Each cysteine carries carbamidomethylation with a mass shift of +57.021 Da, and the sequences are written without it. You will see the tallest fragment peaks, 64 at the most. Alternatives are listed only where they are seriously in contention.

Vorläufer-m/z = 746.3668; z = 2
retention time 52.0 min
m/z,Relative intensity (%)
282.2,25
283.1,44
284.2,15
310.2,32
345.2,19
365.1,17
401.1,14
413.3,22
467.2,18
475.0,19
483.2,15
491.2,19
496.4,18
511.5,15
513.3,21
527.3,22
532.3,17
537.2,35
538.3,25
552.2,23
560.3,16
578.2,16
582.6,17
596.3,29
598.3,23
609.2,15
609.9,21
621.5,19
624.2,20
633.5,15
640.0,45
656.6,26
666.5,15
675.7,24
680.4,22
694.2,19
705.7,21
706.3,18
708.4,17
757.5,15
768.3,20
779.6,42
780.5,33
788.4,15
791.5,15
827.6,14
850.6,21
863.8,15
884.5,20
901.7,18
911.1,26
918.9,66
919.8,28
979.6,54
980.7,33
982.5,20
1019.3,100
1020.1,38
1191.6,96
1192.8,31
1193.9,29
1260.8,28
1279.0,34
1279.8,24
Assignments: y(2) = 310.2 | y(4) = 537.2 | y(5) = 666.5 | y(6) = 779.6 | y(7) = 850.6 | y(8) = 979.6 | y(10) = 1191.6 | y(11) = 1279.0 | y(11)^2 = 640.0 | b(5) = 513.3 | y(11)-H2O = 1260.8 | b(3)-H2O = 283.1 | b(5)-NH3 = 496.4 | b(6)-H2O = 624.2 | y(8) M+1 = 980.7 | y(10) M+1 = 1192.8 | y(11) M+1 = 1279.8
Matches: {"[+27.9949]-GKSPDEALENIYK": "90%"}
Molecular formula: C65H102N16O24
Explained intensity: 36%
Backbone bonds with an ion: 8 of 12
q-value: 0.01
From protein: Tubulin polymerization promoting protein family member 2 (TPPP2, A0A8D0QLY7)
Order not fixed by the main ion series: G1-K2, P4-D5, N10-I11, Y12-K13

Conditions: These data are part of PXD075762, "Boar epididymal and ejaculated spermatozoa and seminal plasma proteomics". Organism(s): Sus scrofa domesticus. The study characterises the proteomes of boar epididymal spermatozoa, ejaculated spermatozoa and seminal plasma to identify seminal plasma proteins bound to ejaculated sperm. Pooled samples from several boars were separated by SDS-PAGE into 20 gel bands each, and each band was analysed by nanoLC-MS/MS, in technical triplicate for the sperm samples. The sample: strain: Pietrain; material: epididymal spermatozoa; health: mature fertile; fraction: gel band 16; extract: SDS extraction, SDS-PAGE in-gel tryptic digest. The digestion used trypsin. The spectra come from LTQ Orbitrap Velos, and fragmentation was by CID. Fragment tolerance: 0.5 m/z.